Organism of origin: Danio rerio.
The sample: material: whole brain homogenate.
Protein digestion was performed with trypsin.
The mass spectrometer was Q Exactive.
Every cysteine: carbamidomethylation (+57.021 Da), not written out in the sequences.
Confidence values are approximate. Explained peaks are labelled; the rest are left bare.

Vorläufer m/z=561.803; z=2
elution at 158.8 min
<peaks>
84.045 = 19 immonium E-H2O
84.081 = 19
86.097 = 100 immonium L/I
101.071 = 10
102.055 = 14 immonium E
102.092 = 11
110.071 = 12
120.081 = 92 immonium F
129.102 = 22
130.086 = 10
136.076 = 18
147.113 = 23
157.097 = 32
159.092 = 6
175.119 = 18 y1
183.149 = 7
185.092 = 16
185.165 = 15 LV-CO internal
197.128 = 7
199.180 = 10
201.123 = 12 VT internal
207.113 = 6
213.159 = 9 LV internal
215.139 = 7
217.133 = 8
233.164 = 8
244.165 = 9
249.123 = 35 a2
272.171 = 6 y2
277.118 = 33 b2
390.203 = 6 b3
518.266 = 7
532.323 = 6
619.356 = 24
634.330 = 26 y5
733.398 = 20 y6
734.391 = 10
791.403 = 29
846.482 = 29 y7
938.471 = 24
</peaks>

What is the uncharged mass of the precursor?
That works out to 1121.591 Da: (m/z − 1.00728) × 2.

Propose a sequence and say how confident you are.
FELVTNFPR, 0.99

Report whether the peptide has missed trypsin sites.
No, none.

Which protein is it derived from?
UBX domain-containing protein 7 isoform X1 (ubxn7, A0AC58GLB2), residues 477 to 485.

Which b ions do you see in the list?
b2 and b3.

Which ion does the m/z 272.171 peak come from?
For m/z 272.171, the assignment is y2: the last 2 residues (PR), charge 1+.